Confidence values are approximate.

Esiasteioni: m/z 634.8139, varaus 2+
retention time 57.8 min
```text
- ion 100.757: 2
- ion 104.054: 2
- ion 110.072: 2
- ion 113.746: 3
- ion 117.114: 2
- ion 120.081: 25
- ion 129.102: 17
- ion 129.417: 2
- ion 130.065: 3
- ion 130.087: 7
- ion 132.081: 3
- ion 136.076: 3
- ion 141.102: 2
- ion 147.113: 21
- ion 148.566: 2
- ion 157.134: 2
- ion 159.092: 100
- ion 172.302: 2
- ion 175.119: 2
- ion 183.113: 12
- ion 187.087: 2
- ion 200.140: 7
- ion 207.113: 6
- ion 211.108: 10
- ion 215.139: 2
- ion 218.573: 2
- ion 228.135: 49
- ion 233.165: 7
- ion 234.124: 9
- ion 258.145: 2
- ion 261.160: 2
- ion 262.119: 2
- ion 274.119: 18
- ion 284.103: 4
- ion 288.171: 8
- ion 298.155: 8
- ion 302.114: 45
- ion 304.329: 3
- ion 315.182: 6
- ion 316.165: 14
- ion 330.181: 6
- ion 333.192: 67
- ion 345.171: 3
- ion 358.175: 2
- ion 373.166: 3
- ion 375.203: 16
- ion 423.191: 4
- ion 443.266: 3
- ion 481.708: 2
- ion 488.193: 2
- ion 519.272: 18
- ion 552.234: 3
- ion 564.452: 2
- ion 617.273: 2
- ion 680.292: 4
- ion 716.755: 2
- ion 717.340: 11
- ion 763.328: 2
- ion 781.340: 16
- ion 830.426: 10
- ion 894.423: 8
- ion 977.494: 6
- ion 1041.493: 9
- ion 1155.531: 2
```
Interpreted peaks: {"147.113": "y1+", "423.191": "y3+", "552.234": "y4+", "680.292": "y5+", "781.340": "y6+", "894.423": "y7+", "1041.493": "y8+", "1155.531": "y9+", "228.135": "b2+", "375.203": "b3+", "129.102": "y1-H2O+", "130.087": "y1-NH3+", "258.145": "y2-H2O+", "717.340": "y6-CH4SO+", "763.328": "y6-H2O+", "830.426": "y7-CH4SO+", "977.494": "y8-CH4SO+", "211.108": "b2-NH3+", "358.175": "b3-NH3+", "200.140": "a2+", "104.054": "imm M", "120.081": "imm F"}
Interpretation: INFLTQEM[Oxidation]EK - 99%
Elemental formula: C55H89N13O19S
Bond coverage: 8 of 9
Order not fixed by the main ion series: M8-E9

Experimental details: enzyme=trypsin. Analysis was carried out on Q Exactive.